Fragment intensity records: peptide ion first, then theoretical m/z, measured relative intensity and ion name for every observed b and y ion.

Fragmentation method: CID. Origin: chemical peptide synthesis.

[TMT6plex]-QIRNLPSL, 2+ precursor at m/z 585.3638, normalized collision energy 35
```text
[219.134,3.0] <y_2>
[316.187,18.0] <y_3>
[350.211,1.0] <y_6²⁺>
[358.229,11.0] <b_1>
[371.232,18.0] <b_4²⁺>
[406.753,8.0] <y_7²⁺>
[427.774,22.0] <b_5²⁺>
[429.271,7.0] <y_4>
[471.313,14.0] <b_2>
[476.301,20.0] <b_6²⁺>
[519.817,100.0] <b_7²⁺>
[543.314,3.0] <y_5>
[627.414,7.0] <b_3>
[699.415,6.0] <y_6>
[741.457,7.0] <b_4>
[812.499,13.0] <y_7>
[854.541,16.0] <b_5>
[1038.626,3.0] <b_7>
```

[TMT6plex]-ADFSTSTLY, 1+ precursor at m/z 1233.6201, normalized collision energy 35
```text
[416.234,22.0] <b_2>
[563.303,13.0] <b_3>
[650.335,14.0] <b_4>
[751.382,18.0] <b_5>
[838.414,25.0] <b_6>
[939.462,56.0] <b_7>
[1052.546,100.0] <b_8>
```

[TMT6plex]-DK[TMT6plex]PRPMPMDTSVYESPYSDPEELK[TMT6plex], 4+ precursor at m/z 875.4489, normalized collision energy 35
```text
[345.197,4.0] <b_1>
[376.276,20.0] <y_1>
[422.753,30.0] <y_5²⁺>
[480.266,4.0] <y_6²⁺>
[489.360,19.0] <y_2>
[509.612,4.0] <b_9³⁺>
[523.782,2.0] <y_7²⁺>
[572.306,4.0] <b_11³⁺>
[592.355,3.0] <b_6²⁺>
[605.314,7.0] <y_8²⁺>
[618.402,15.0] <y_3>
[653.840,60.0] <y_9²⁺>
[659.683,13.0] <b_13³⁺>
[697.356,28.0] <y_10²⁺>
[702.455,4.0] <b_2>
[702.697,50.0] <b_14³⁺>
[706.401,1.0] <b_8²⁺>
[731.708,34.0] <b_15³⁺>
[747.445,10.0] <y_4>
[761.877,4.0] <y_11²⁺>
[763.915,18.0] <b_9²⁺>
[814.439,4.0] <b_10²⁺>
[818.413,56.0] <b_17³⁺>
[843.409,21.0] <y_12²⁺>
[844.498,95.0] <y_5>
[847.424,64.0] <b_18³⁺>
[857.955,7.0] <b_11²⁺>
[885.766,34.0] <b_19³⁺>
[892.943,2.0] <y_13²⁺>
[907.489,44.0] <b_12²⁺>
[918.117,9.0] <b_20³⁺>
[936.459,2.0] <y_14²⁺>
[955.609,5.0] <b_4>
[959.525,24.0] <y_6>
[961.131,17.0] <b_21³⁺>
[986.983,1.0] <y_15²⁺>
[989.021,29.0] <b_13²⁺>
[1004.145,18.0] <b_22³⁺>
[1041.840,54.0] <b_23³⁺>
[1044.497,3.0] <y_16²⁺>
[1046.557,22.0] <y_7>
[1052.662,6.0] <b_5>
[1053.542,68.0] <b_14²⁺>
[1097.058,100.0] <b_15²⁺>
[1110.017,1.0] <y_17²⁺>
[1145.584,1.0] <b_16²⁺>
[1209.620,6.0] <y_8>
[1227.116,21.0] <b_17²⁺>
[1270.632,7.0] <b_18²⁺>
[1306.673,23.0] <y_9>
[1328.145,76.0] <b_19²⁺>
[1393.705,6.0] <y_10>
[1522.747,1.0] <y_11>
```

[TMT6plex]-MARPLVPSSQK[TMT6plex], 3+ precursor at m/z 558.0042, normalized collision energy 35
```text
[294.678,9.1] <b_3²⁺>
[296.187,2.3] <y_3²⁺>
[339.703,4.5] <y_4²⁺>
[343.204,2.3] <b_4²⁺>
[361.211,9.1] <b_1>
[376.276,34.1] <y_1>
[388.229,29.5] <y_5²⁺>
[399.747,22.7] <b_5²⁺>
[432.248,11.4] <b_2>
[437.763,11.4] <y_6²⁺>
[449.281,31.8] <b_6²⁺>
[494.305,45.5] <y_7²⁺>
[497.807,20.5] <b_7²⁺>
[504.334,34.1] <y_2>
[541.323,68.2] <b_8²⁺>
[542.832,100.0] <y_8²⁺>
[584.839,6.8] <b_9²⁺>
[588.349,11.4] <b_3>
[591.366,38.6] <y_3>
[620.882,6.8] <y_9²⁺>
[648.868,29.5] <b_10²⁺>
[656.401,20.5] <y_10²⁺>
[678.398,31.8] <y_4>
[685.402,18.2] <b_4>
[775.451,68.2] <y_5>
[798.486,6.8] <b_5>
[874.520,2.3] <y_6>
[897.554,31.8] <b_6>
[1084.656,6.8] <y_8>
```

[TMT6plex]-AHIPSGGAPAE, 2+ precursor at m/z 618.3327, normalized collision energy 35
```text
[219.098,3.0] <y_2>
[301.207,3.0] <b_1>
[316.150,49.0] <y_3>
[387.187,3.0] <y_4>
[425.243,7.0] <b_7²⁺>
[438.266,7.0] <b_2>
[444.209,1.0] <y_5>
[460.761,35.0] <b_8²⁺>
[501.230,5.0] <y_6>
[509.288,15.0] <b_9²⁺>
[544.806,54.0] <b_10²⁺>
[551.350,50.0] <b_3>
[588.262,6.0] <y_7>
[648.403,1.0] <b_4>
[685.315,32.0] <y_8>
[735.435,4.0] <b_5>
[792.457,3.0] <b_6>
[798.399,3.0] <y_9>
[849.478,7.0] <b_7>
[920.515,100.0] <b_8>
```

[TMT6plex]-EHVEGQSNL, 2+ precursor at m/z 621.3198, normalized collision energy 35
```text
[246.145,2.0] <y_2>
[333.177,5.0] <y_3>
[359.213,2.0] <b_1>
[362.695,2.0] <b_4²⁺>
[391.206,1.0] <b_5²⁺>
[455.235,24.0] <b_6²⁺>
[461.235,1.0] <y_4>
[496.272,6.0] <b_2>
[498.751,14.0] <b_7²⁺>
[518.257,8.0] <y_5>
[555.773,100.0] <b_8²⁺>
[595.340,17.0] <b_3>
[647.299,5.0] <y_6>
[724.383,15.0] <b_4>
[746.368,2.0] <y_7>
[781.404,5.0] <b_5>
[909.463,15.0] <b_6>
[996.495,4.0] <b_7>
```

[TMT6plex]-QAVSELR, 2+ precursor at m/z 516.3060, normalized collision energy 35
```text
[175.119,26.0] <y_1>
[252.642,1.0] <y_4²⁺>
[288.203,62.0] <y_2>
[358.229,23.0] <b_1>
[417.246,3.0] <y_3>
[429.266,21.0] <b_2>
[504.278,18.0] <y_4>
[528.334,27.0] <b_3>
[603.346,10.0] <y_5>
[615.366,17.0] <b_4>
[674.383,34.0] <y_6>
[744.409,100.0] <b_5>
[857.493,38.0] <b_6>
```

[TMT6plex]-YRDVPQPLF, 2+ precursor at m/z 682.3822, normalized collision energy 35
```text
[279.170,4.0] <y_2>
[376.223,23.0] <y_3>
[382.219,2.0] <b_4²⁺>
[393.234,2.0] <b_1>
[430.745,5.0] <b_5²⁺>
[486.269,9.0] <y_8²⁺>
[494.774,40.0] <b_6²⁺>
[504.282,3.0] <y_4>
[543.301,61.0] <b_7²⁺>
[549.335,3.0] <b_2>
[599.843,100.0] <b_8²⁺>
[601.334,9.0] <y_5>
[664.362,91.0] <b_3>
[700.403,50.0] <y_6>
[763.430,17.0] <b_4>
[860.483,2.0] <b_5>
[971.531,18.0] <y_8>
[988.541,64.0] <b_6>
[1198.678,1.0] <b_8>
```